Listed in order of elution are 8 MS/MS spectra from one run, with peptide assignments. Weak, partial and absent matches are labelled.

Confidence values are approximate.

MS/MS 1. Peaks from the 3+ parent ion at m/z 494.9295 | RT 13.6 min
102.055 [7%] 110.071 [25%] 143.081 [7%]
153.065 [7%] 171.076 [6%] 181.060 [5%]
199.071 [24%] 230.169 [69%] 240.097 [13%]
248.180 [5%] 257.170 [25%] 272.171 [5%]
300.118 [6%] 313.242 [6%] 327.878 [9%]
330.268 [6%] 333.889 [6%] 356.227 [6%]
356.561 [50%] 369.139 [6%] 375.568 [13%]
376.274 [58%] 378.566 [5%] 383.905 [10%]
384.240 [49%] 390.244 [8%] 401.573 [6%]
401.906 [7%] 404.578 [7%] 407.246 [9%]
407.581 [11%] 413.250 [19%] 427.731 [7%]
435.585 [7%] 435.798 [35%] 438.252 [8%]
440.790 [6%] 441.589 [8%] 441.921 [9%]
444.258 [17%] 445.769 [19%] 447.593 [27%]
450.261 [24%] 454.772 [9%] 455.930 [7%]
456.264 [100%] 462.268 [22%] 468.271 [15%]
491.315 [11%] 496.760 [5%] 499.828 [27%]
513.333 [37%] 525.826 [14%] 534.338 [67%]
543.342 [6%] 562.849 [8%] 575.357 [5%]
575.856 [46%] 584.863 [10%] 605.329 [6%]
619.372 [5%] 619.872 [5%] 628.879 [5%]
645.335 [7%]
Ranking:
* (+42.01)-SSTS(+79.97)QK(+229.16)HK(+229.16) 40%
* (+42.01)-SS(+79.97)TSQK(+229.16)HK(+229.16) 20%
* (+42.01)-S(+79.97)STSQK(+229.16)HK(+229.16) 20%
* (+42.01)-SST(+79.97)SQK(+229.16)HK(+229.16) 15%
Fragment assignments for the leading candidate:
102.055 [7%] [a1] 110.071 [25%] [H immonium] 143.081 [7%] [?]
153.065 [7%] [?] 171.076 [6%] [?] 181.060 [5%] [?]
199.071 [24%] [b2-18] 230.169 [69%] [cleaved tag] 240.097 [13%] [?]
248.180 [5%] [?] 257.170 [25%] [y2^2] 272.171 [5%] [?]
300.118 [6%] [b3-18] 313.242 [6%] [?] 327.878 [9%] [?]
330.268 [6%] [?] 333.889 [6%] [?] 356.227 [6%] [?]
356.561 [50%] [?] 369.139 [6%] [?] 375.568 [13%] [?]
376.274 [58%] [y1] 378.566 [5%] [?] 383.905 [10%] [?]
384.240 [49%] [?] 390.244 [8%] [?] 401.573 [6%] [?]
401.906 [7%] [?] 404.578 [7%] [?] 407.246 [9%] [?]
407.581 [11%] [?] 413.250 [19%] [?] 427.731 [7%] [?]
435.585 [7%] [?] 435.798 [35%] [y3^2] 438.252 [8%] [?]
440.790 [6%] [?] 441.589 [8%] [?] 441.921 [9%] [?]
444.258 [17%] [?] 445.769 [19%] [?] 447.593 [27%] [?]
450.261 [24%] [?] 454.772 [9%] [?] 455.930 [7%] [?]
456.264 [100%] [?] 462.268 [22%] [precursor-98^3] 468.271 [15%] [?]
491.315 [11%] [y4-17^2] 496.760 [5%] [?] 499.828 [27%] [y4^2]
513.333 [37%] [y2] 525.826 [14%] [?] 534.338 [67%] [y5-98^2]
543.342 [6%] [?] 562.849 [8%] [?] 575.357 [5%] [?]
575.856 [46%] [?] 584.863 [10%] [y6-98^2] 605.329 [6%] [?]
619.372 [5%] [?] 619.872 [5%] [?] 628.879 [5%] [?]
645.335 [7%] [?]

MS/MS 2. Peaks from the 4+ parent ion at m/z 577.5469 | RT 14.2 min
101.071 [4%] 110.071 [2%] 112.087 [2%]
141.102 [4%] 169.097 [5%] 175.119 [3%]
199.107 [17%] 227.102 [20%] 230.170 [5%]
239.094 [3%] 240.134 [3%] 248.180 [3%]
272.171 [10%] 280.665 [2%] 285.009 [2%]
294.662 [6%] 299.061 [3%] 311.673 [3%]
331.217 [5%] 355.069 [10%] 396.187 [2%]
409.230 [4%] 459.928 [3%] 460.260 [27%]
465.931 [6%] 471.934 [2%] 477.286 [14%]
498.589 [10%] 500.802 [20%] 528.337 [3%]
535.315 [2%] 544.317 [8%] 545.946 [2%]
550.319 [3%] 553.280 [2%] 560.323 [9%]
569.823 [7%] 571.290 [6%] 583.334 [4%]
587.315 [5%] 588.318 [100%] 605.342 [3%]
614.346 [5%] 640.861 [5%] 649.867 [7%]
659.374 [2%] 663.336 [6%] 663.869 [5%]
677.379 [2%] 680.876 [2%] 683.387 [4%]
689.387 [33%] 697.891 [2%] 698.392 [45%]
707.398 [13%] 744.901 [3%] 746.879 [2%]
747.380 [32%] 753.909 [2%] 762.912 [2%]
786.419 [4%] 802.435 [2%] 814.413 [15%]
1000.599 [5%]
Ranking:
* (+229.16)-TEQPEPAASS(+79.97)PHK(+229.16)HPR 70%
* (+229.16)-TEQPEPAAS(+79.97)SPHK(+229.16)HPR 25%
Fragment assignments for the leading candidate:
101.071 [4%] [Q immonium] 110.071 [2%] [H immonium] 112.087 [2%] [R-17 immonium]
141.102 [4%] [internal PA-28] 169.097 [5%] [internal PA] 175.119 [3%] [y1]
199.107 [17%] [internal PE-28] 227.102 [20%] [internal PE] 230.170 [5%] [cleaved tag]
239.094 [3%] [?] 240.134 [3%] [internal PAA] 248.180 [3%] [?]
272.171 [10%] [y2] 280.665 [2%] [?] 285.009 [2%] [?]
294.662 [6%] [?] 299.061 [3%] [?] 311.673 [3%] [?]
331.217 [5%] [b1] 355.069 [10%] [?] 396.187 [2%] [?]
409.230 [4%] [y3] 459.928 [3%] [?] 460.260 [27%] [b2]
465.931 [6%] [?] 471.934 [2%] [?] 477.286 [14%] [?]
498.589 [10%] [y11^3] 500.802 [20%] [y6^2] 528.337 [3%] [?]
535.315 [2%] [y7-98^2] 544.317 [8%] [?] 545.946 [2%] [?]
550.319 [3%] [?] 553.280 [2%] [?] 560.323 [9%] [a3]
569.823 [7%] [?] 571.290 [6%] [b3-17] 583.334 [4%] [?]
587.315 [5%] [?] 588.318 [100%] [b3] 605.342 [3%] [?]
614.346 [5%] [y9-98^2] 640.861 [5%] [?] 649.867 [7%] [y10-98^2]
659.374 [2%] [?] 663.336 [6%] [y9^2] 663.869 [5%] [?]
677.379 [2%] [?] 680.876 [2%] [?] 683.387 [4%] [?]
689.387 [33%] [?] 697.891 [2%] [?] 698.392 [45%] [y11-98^2]
707.398 [13%] [?] 744.901 [3%] [?] 746.879 [2%] [?]
747.380 [32%] [y11^2] 753.909 [2%] [?] 762.912 [2%] [y12-98^2]
786.419 [4%] [a5] 802.435 [2%] [?] 814.413 [15%] [b5]
1000.599 [5%] [y6]

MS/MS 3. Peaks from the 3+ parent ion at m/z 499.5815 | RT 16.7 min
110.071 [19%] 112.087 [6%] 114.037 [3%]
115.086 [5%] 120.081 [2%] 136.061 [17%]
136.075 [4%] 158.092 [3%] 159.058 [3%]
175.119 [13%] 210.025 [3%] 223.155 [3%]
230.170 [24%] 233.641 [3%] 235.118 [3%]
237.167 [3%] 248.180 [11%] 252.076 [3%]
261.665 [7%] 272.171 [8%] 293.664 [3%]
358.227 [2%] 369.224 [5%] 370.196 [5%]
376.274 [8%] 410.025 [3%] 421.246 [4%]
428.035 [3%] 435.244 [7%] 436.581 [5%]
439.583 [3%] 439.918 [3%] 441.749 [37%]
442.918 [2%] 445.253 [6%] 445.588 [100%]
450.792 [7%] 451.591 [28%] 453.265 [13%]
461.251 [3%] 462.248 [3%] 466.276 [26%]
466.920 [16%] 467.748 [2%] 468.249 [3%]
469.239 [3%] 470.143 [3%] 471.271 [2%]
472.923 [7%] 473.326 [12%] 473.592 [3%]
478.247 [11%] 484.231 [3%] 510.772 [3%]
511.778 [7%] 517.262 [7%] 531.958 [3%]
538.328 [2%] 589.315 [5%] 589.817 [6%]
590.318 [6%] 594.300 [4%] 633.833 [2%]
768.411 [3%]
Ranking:
* (+229.16)-M(+15.99)AS(+79.97)PYRPPPR 99%
Monoisotopic mass: 1495.7210 Da
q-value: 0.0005
Fragment assignments:
110.071 [19%] [?] 112.087 [6%] [R-17 immonium] 114.037 [3%] [?]
115.086 [5%] [?] 120.081 [2%] [?] 136.061 [17%] [?]
136.075 [4%] [Y immonium] 158.092 [3%] [y1-17] 159.058 [3%] [?]
175.119 [13%] [y1] 210.025 [3%] [?] 223.155 [3%] [?]
230.170 [24%] [cleaved tag] 233.641 [3%] [y4^2] 235.118 [3%] [?]
237.167 [3%] [?] 248.180 [11%] [?] 252.076 [3%] [?]
261.665 [7%] [?] 272.171 [8%] [y2] 293.664 [3%] [?]
358.227 [2%] [?] 369.224 [5%] [y3] 370.196 [5%] [?]
376.274 [8%] [?] 410.025 [3%] [?] 421.246 [4%] [?]
428.035 [3%] [?] 435.244 [7%] [?] 436.581 [5%] [?]
439.583 [3%] [?] 439.918 [3%] [?] 441.749 [37%] [y7^2]
442.918 [2%] [?] 445.253 [6%] [?] 445.588 [100%] [?]
450.792 [7%] [?] 451.591 [28%] [?] 453.265 [13%] [?]
461.251 [3%] [?] 462.248 [3%] [?] 466.276 [26%] [y4]
466.920 [16%] [precursor-98^3] 467.748 [2%] [?] 468.249 [3%] [?]
469.239 [3%] [?] 470.143 [3%] [?] 471.271 [2%] [?]
472.923 [7%] [?] 473.326 [12%] [?] 473.592 [3%] [?]
478.247 [11%] [precursor-64^3] 484.231 [3%] [?] 510.772 [3%] [?]
511.778 [7%] [y9-98^2] 517.262 [7%] [b3-98] 531.958 [3%] [?]
538.328 [2%] [?] 589.315 [5%] [?] 589.817 [6%] [?]
590.318 [6%] [?] 594.300 [4%] [?] 633.833 [2%] [?]
768.411 [3%] [y6-17]

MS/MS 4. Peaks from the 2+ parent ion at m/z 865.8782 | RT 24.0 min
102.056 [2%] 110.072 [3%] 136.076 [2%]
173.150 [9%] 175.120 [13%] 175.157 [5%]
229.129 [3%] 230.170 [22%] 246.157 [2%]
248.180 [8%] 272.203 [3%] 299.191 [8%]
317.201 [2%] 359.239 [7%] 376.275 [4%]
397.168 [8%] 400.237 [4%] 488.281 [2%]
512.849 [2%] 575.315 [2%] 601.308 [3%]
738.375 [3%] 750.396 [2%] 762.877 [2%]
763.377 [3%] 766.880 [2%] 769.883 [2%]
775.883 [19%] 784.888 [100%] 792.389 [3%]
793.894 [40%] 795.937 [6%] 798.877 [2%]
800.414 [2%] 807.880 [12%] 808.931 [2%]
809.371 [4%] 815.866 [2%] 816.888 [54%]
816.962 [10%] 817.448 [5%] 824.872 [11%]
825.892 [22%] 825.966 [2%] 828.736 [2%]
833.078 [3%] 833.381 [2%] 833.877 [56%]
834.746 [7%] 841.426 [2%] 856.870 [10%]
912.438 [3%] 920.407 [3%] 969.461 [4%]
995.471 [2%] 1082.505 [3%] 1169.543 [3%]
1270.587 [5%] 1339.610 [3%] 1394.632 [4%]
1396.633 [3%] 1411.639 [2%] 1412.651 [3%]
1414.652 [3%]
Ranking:
* (+229.16)-S(+79.97)TSSM(+15.99)SSYSELAR 80%
* (+229.16)-STS(+79.97)SM(+15.99)SSYSELAR 5%
* (+229.16)-ST(+79.97)SSM(+15.99)SSYSELAR 5%
* (+229.16)-STSS(+79.97)M(+15.99)SSYSELAR 5%
Fragment assignments for the leading candidate:
102.056 [2%] [E immonium] 110.072 [3%] [?] 136.076 [2%] [Y immonium]
173.150 [9%] [?] 175.120 [13%] [y1] 175.157 [5%] [?]
229.129 [3%] [y2-17] 230.170 [22%] [cleaved tag] 246.157 [2%] [y2]
248.180 [8%] [?] 272.203 [3%] [?] 299.191 [8%] [?]
317.201 [2%] [?] 359.239 [7%] [y3] 376.275 [4%] [?]
397.168 [8%] [b1] 400.237 [4%] [b2-98] 488.281 [2%] [y4]
512.849 [2%] [?] 575.315 [2%] [y5] 601.308 [3%] [?]
738.375 [3%] [y6] 750.396 [2%] [?] 762.877 [2%] [?]
763.377 [3%] [?] 766.880 [2%] [?] 769.883 [2%] [?]
775.883 [19%] [?] 784.888 [100%] [?] 792.389 [3%] [?]
793.894 [40%] [?] 795.937 [6%] [?] 798.877 [2%] [?]
800.414 [2%] [?] 807.880 [12%] [?] 808.931 [2%] [?]
809.371 [4%] [?] 815.866 [2%] [?] 816.888 [54%] [precursor-98^2]
816.962 [10%] [?] 817.448 [5%] [?] 824.872 [11%] [?]
825.892 [22%] [?] 825.966 [2%] [?] 828.736 [2%] [?]
833.078 [3%] [?] 833.381 [2%] [?] 833.877 [56%] [precursor-64^2]
834.746 [7%] [?] 841.426 [2%] [?] 856.870 [10%] [precursor-18^2]
912.438 [3%] [y8] 920.407 [3%] [?] 969.461 [4%] [?]
995.471 [2%] [y9-64] 1082.505 [3%] [y10-64] 1169.543 [3%] [y11-64]
1270.587 [5%] [y12-64] 1339.610 [3%] [?] 1394.632 [4%] [?]
1396.633 [3%] [?] 1411.639 [2%] [?] 1412.651 [3%] [?]
1414.652 [3%] [?]

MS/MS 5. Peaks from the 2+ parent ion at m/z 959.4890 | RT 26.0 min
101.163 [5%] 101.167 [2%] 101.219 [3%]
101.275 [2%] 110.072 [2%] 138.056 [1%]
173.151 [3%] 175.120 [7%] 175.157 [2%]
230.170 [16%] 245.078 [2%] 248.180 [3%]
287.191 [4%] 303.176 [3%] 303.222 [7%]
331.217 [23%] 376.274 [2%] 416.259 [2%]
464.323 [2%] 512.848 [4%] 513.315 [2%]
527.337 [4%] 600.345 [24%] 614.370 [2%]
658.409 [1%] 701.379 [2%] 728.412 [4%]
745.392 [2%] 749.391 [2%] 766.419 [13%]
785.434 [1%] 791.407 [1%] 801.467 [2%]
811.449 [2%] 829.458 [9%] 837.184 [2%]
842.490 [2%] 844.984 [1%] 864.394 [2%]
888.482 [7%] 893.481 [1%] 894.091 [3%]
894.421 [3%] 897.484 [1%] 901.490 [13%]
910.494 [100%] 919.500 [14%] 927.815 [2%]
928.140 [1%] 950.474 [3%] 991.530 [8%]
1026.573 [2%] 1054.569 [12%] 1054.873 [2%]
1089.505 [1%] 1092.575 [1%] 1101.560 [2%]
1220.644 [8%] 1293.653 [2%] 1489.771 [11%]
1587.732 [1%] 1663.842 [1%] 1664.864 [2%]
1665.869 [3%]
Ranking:
* (+229.16)-TPVSNTPQPS(+79.97)PSLQR 99%
Monoisotopic mass: 1916.9560 Da
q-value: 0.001
Fragment assignments:
101.163 [5%] [?] 101.167 [2%] [?] 101.219 [3%] [?]
101.275 [2%] [?] 110.072 [2%] [?] 138.056 [1%] [?]
173.151 [3%] [?] 175.120 [7%] [y1] 175.157 [2%] [?]
230.170 [16%] [cleaved tag] 245.078 [2%] [?] 248.180 [3%] [?]
287.191 [4%] [?] 303.176 [3%] [y2] 303.222 [7%] [a1]
331.217 [23%] [b1] 376.274 [2%] [?] 416.259 [2%] [y3]
464.323 [2%] [?] 512.848 [4%] [?] 513.315 [2%] [?]
527.337 [4%] [b3] 600.345 [24%] [y5] 614.370 [2%] [b4]
658.409 [1%] [?] 701.379 [2%] [?] 728.412 [4%] [b5]
745.392 [2%] [y14-98^2] 749.391 [2%] [?] 766.419 [13%] [y7-98]
785.434 [1%] [?] 791.407 [1%] [?] 801.467 [2%] [a6]
811.449 [2%] [b6-18] 829.458 [9%] [b6] 837.184 [2%] [?]
842.490 [2%] [?] 844.984 [1%] [?] 864.394 [2%] [y7]
888.482 [7%] [?] 893.481 [1%] [?] 894.091 [3%] [?]
894.421 [3%] [?] 897.484 [1%] [?] 901.490 [13%] [?]
910.494 [100%] [precursor-98^2] 919.500 [14%] [?] 927.815 [2%] [?]
928.140 [1%] [?] 950.474 [3%] [precursor-18^2] 991.530 [8%] [y9-98]
1026.573 [2%] [a8] 1054.569 [12%] [b8] 1054.873 [2%] [?]
1089.505 [1%] [y9] 1092.575 [1%] [y10-98] 1101.560 [2%] [?]
1220.644 [8%] [b10-98] 1293.653 [2%] [y12-98] 1489.771 [11%] [y14-98]
1587.732 [1%] [?] 1663.842 [1%] [?] 1664.864 [2%] [?]
1665.869 [3%] [?]

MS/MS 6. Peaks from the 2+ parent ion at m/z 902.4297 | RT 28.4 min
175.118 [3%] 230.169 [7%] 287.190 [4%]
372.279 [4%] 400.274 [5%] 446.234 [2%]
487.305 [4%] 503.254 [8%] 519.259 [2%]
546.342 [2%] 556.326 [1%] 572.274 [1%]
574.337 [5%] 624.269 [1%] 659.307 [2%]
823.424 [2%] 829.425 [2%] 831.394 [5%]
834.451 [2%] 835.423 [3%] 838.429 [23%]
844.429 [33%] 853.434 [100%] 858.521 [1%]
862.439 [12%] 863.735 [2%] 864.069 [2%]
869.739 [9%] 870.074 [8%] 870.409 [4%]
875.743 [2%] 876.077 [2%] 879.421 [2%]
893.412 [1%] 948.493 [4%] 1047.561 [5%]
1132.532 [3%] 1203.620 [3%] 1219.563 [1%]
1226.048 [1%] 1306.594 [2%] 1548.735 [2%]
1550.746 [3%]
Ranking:
* (+229.16)-GISSPYNVSS(+79.97)GPSSR 85%
* (+229.16)-GISSPYNVS(+79.97)SGPSSR 15%
Monoisotopic mass: 1802.8403 Da
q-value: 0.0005
Fragment assignments for the leading candidate:
175.118 [3%] [y1] 230.169 [7%] [cleaved tag] 287.190 [4%] [b1]
372.279 [4%] [a2] 400.274 [5%] [b2] 446.234 [2%] [y4]
487.305 [4%] [b3] 503.254 [8%] [y5] 519.259 [2%] [?]
546.342 [2%] [a4] 556.326 [1%] [b4-18] 572.274 [1%] [y6-98]
574.337 [5%] [b4] 624.269 [1%] [?] 659.307 [2%] [y7-98]
823.424 [2%] [?] 829.425 [2%] [?] 831.394 [5%] [?]
834.451 [2%] [b6] 835.423 [3%] [?] 838.429 [23%] [?]
844.429 [33%] [?] 853.434 [100%] [precursor-98^2] 858.521 [1%] [?]
862.439 [12%] [?] 863.735 [2%] [?] 864.069 [2%] [?]
869.739 [9%] [?] 870.074 [8%] [?] 870.409 [4%] [?]
875.743 [2%] [?] 876.077 [2%] [?] 879.421 [2%] [?]
893.412 [1%] [precursor-18^2] 948.493 [4%] [b7] 1047.561 [5%] [b8]
1132.532 [3%] [y11-98] 1203.620 [3%] [b10-98] 1219.563 [1%] [y12-98]
1226.048 [1%] [?] 1306.594 [2%] [y13-98] 1548.735 [2%] [?]
1550.746 [3%] [?]

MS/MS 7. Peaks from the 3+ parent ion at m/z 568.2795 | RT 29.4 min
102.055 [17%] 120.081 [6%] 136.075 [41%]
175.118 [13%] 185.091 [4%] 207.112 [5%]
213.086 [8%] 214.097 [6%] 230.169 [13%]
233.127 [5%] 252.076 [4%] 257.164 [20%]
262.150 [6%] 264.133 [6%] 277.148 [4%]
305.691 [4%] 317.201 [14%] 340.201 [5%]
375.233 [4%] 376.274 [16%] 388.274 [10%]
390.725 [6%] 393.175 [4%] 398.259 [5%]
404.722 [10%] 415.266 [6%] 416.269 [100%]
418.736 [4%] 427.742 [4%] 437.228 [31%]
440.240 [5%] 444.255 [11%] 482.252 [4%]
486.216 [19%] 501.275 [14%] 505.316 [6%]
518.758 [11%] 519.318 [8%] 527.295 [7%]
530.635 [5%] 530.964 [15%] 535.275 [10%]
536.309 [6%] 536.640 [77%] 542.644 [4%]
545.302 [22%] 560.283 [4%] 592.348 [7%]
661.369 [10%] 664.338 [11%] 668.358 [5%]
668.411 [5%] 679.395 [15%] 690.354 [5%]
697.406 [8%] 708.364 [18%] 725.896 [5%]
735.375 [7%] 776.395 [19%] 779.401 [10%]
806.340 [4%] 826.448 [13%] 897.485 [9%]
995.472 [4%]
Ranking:
* (+229.16)-SVPPSEAYTS(+79.97)LSR 95%
Monoisotopic mass: 1701.8178 Da
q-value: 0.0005
Fragment assignments:
102.055 [17%] [E immonium] 120.081 [6%] [?] 136.075 [41%] [Y immonium]
175.118 [13%] [y1] 185.091 [4%] [internal PS] 207.112 [5%] [?]
213.086 [8%] [?] 214.097 [6%] [?] 230.169 [13%] [cleaved tag]
233.127 [5%] [?] 252.076 [4%] [?] 257.164 [20%] [?]
262.150 [6%] [y2] 264.133 [6%] [?] 277.148 [4%] [?]
305.691 [4%] [?] 317.201 [14%] [b1] 340.201 [5%] [?]
375.233 [4%] [y3] 376.274 [16%] [?] 388.274 [10%] [a2]
390.725 [6%] [?] 393.175 [4%] [?] 398.259 [5%] [b2-18]
404.722 [10%] [?] 415.266 [6%] [?] 416.269 [100%] [b2]
418.736 [4%] [?] 427.742 [4%] [?] 437.228 [31%] [?]
440.240 [5%] [?] 444.255 [11%] [y4-98] 482.252 [4%] [?]
486.216 [19%] [?] 501.275 [14%] [?] 505.316 [6%] [?]
518.758 [11%] [?] 519.318 [8%] [?] 527.295 [7%] [?]
530.635 [5%] [?] 530.964 [15%] [?] 535.275 [10%] [?]
536.309 [6%] [?] 536.640 [77%] [?] 542.644 [4%] [?]
545.302 [22%] [y5-98] 560.283 [4%] [?] 592.348 [7%] [?]
661.369 [10%] [?] 664.338 [11%] [?] 668.358 [5%] [?]
668.411 [5%] [?] 679.395 [15%] [b5-18] 690.354 [5%] [?]
697.406 [8%] [b5] 708.364 [18%] [y6-98] 725.896 [5%] [?]
735.375 [7%] [?] 776.395 [19%] [?] 779.401 [10%] [y7-98]
806.340 [4%] [y6] 826.448 [13%] [b6] 897.485 [9%] [b7]
995.472 [4%] [y9-98]

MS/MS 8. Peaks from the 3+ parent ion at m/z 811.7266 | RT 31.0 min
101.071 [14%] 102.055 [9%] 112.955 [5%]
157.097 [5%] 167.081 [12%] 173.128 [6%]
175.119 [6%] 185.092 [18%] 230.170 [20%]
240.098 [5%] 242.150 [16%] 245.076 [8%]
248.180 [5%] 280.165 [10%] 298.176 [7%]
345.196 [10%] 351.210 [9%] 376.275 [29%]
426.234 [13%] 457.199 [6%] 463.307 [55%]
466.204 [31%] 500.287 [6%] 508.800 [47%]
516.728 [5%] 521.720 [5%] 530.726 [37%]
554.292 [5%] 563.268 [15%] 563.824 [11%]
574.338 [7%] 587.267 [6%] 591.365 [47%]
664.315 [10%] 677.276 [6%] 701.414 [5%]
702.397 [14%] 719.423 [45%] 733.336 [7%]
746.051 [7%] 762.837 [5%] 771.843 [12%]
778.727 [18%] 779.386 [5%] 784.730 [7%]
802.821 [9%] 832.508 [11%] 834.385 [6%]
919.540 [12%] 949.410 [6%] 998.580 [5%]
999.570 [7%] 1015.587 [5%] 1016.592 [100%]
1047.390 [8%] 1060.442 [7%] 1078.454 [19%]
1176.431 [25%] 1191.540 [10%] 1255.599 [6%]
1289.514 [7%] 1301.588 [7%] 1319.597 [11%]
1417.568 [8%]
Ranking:
* (+229.16)-DM(+15.99)ATS(+79.97)TDELQPSIQQSK(+229.16) 85%
* (+229.16)-DM(+15.99)ATST(+79.97)DELQPSIQQSK(+229.16) 10%
Monoisotopic mass: 2432.1548 Da
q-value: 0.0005
Fragment assignments for the leading candidate:
101.071 [14%] [Q immonium] 102.055 [9%] [E immonium] 112.955 [5%] [?]
157.097 [5%] [internal PS-28] 167.081 [12%] [internal PS-18] 173.128 [6%] [?]
175.119 [6%] [?] 185.092 [18%] [internal PS] 230.170 [20%] [cleaved tag]
240.098 [5%] [?] 242.150 [16%] [internal LQ] 245.076 [8%] [internal DE]
248.180 [5%] [?] 280.165 [10%] [internal PSI-18] 298.176 [7%] [internal PSI]
345.196 [10%] [b1] 351.210 [9%] [y4-18^2] 376.275 [29%] [y1]
426.234 [13%] [internal LQPS] 457.199 [6%] [?] 463.307 [55%] [y2]
466.204 [31%] [?] 500.287 [6%] [y7-17^2] 508.800 [47%] [y7^2]
516.728 [5%] [?] 521.720 [5%] [?] 530.726 [37%] [?]
554.292 [5%] [internal PSIQQ] 563.268 [15%] [b3] 563.824 [11%] [y8-18^2]
574.338 [7%] [y3-17] 587.267 [6%] [?] 591.365 [47%] [y3]
664.315 [10%] [b4] 677.276 [6%] [?] 701.414 [5%] [y4-18]
702.397 [14%] [y4-17] 719.423 [45%] [y4] 733.336 [7%] [b5-98]
746.051 [7%] [?] 762.837 [5%] [?] 771.843 [12%] [?]
778.727 [18%] [?] 779.386 [5%] [?] 784.730 [7%] [?]
802.821 [9%] [?] 832.508 [11%] [y5] 834.385 [6%] [b6-98]
919.540 [12%] [y6] 949.410 [6%] [b7-98] 998.580 [5%] [y7-18]
999.570 [7%] [y7-17] 1015.587 [5%] [?] 1016.592 [100%] [y7]
1047.390 [8%] [b7] 1060.442 [7%] [?] 1078.454 [19%] [b8-98]
1176.431 [25%] [b8] 1191.540 [10%] [b9-98] 1255.599 [6%] [?]
1289.514 [7%] [b9] 1301.588 [7%] [?] 1319.597 [11%] [b10-98]
1417.568 [8%] [b10]

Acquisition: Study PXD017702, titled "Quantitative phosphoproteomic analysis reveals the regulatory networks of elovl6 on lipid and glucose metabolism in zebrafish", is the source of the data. In terms of species, the sample is from Danio rerio. Sample details: material: liver; extract: IMAC phosphopeptide enrichment; tmt mix: wild type and elovl6 knockout livers. The peptides come from proteins digested with trypsin. The fragmentation method was HCD, and the measurements were made on Q Exactive Plus.